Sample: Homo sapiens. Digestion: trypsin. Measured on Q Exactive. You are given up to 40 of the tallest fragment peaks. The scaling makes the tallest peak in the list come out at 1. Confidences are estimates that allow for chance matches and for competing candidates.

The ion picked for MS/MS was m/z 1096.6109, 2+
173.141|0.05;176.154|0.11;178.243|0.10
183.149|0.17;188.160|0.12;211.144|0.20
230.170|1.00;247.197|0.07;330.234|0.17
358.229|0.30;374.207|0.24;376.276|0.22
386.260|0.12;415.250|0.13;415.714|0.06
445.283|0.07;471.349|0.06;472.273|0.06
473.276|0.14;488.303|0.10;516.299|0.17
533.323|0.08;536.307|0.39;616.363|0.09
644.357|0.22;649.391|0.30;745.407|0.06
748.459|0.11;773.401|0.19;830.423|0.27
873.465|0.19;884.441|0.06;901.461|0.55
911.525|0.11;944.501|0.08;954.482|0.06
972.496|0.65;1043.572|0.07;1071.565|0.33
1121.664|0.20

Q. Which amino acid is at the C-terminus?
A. K, lysine.

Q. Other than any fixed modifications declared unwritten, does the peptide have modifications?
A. Yes. Mods: a TMT 6/10/11-plex tag on the N-terminus, carbamidomethylation on C15 and a TMT 6/10/11-plex tag on K16.

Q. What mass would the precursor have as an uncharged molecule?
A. Taking the proton mass 1.00728 off the m/z and then multiplying by 2 gives 2191.207 Da.

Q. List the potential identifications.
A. [+229.1629]-QGTQEGAAVPIYVIC[+57.0215]K[+229.1629] [very strong]

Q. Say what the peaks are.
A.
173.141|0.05 none;176.154|0.11 none;178.243|0.10 none
183.149|0.17 PI-CO internal;188.160|0.12 none;211.144|0.20 PI internal
230.170|1.00 intact tag;247.197|0.07 none;330.234|0.17 a1
358.229|0.30 b1;374.207|0.24 PIY internal;376.276|0.22 y1
386.260|0.12 none;415.250|0.13 b2;415.714|0.06 none
445.283|0.07 none;471.349|0.06 none;472.273|0.06 none
473.276|0.14 VPIY internal;488.303|0.10 a3;516.299|0.17 b3
533.323|0.08 none;536.307|0.39 y2;616.363|0.09 a4
644.357|0.22 b4;649.391|0.30 y3;745.407|0.06 a5
748.459|0.11 y4;773.401|0.19 b5;830.423|0.27 b6
873.465|0.19 a7;884.441|0.06 b7-NH3;901.461|0.55 b7
911.525|0.11 y5;944.501|0.08 a8;954.482|0.06 b8-H2O
972.496|0.65 b8;1043.572|0.07 a9;1071.565|0.33 b9
1121.664|0.20 y7